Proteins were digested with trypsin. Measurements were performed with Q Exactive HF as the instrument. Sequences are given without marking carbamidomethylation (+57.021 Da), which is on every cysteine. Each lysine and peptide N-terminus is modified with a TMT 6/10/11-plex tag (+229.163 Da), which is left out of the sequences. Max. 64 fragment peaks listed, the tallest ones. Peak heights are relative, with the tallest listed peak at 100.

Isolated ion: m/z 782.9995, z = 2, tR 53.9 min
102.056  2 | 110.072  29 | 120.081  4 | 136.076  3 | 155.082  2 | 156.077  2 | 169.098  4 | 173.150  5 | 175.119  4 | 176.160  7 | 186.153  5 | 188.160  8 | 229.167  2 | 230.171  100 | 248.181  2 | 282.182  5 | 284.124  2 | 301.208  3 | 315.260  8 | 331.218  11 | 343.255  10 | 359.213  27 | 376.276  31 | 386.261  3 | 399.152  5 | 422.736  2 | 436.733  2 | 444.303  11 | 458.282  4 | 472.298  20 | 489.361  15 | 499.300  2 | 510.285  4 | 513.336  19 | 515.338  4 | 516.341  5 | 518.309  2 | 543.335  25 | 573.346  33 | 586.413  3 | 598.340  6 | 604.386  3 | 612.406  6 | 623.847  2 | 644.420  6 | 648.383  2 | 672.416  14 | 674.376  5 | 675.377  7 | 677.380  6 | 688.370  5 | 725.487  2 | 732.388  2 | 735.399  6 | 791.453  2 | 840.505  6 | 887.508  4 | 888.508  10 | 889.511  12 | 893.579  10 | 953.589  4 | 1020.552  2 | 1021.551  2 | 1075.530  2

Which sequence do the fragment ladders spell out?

The precursor ion (m/z 782.9995, charge 2+) has a neutral mass of 1563.984 Da.

Reading from the C-terminal end, the y series starts at water plus a proton (19.018):
y1 376.276: +357.258 = K(+229.16)
y2 513.336: +137.060 = H
y3 612.406: +99.070 = V
y4 725.487: +113.081 = L/I
y6 893.579: +168.092 = tentatively A + P, order unknown
Spacing between the final y ion and MH+: 671.41 = an open gap

With a proton (1.007) as the starting point, the b ladder from the N-terminus reads:
b1 343.255: +342.248 = L/I with the terminal +229.16
b2 444.303: +101.048 = T
b3 573.346: +129.043 = E
b4 672.416: +99.070 = V
b6 840.505: +168.089 = tentatively A + P, order unknown
b7 953.589: +113.084 = L/I
From the final b ion to the full peptide (MH+, water subtracted): 593.39 = an open gap

These steps get as far as LTEV[168.089 Da]LVHK, leaving the gaps open. Leu and Ile weigh the same, so both are written L.

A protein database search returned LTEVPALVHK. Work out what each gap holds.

The gap of 168.089 is PA, calculated 168.090.
Whole peptide: calculated 1563.975 Da, measured 1563.984.

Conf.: near certain
Fragment annotation:
102.056,imm. E
110.072,imm. H
230.171,whole tag
282.182,internal PAL
315.260,a1
343.255,b1
376.276,y1
444.303,b2
513.336,y2
518.309,internal PALVH
573.346,b3
612.406,y3
644.420,a4
672.416,b4
725.487,y4
840.505,b6
893.579,y6
953.589,b7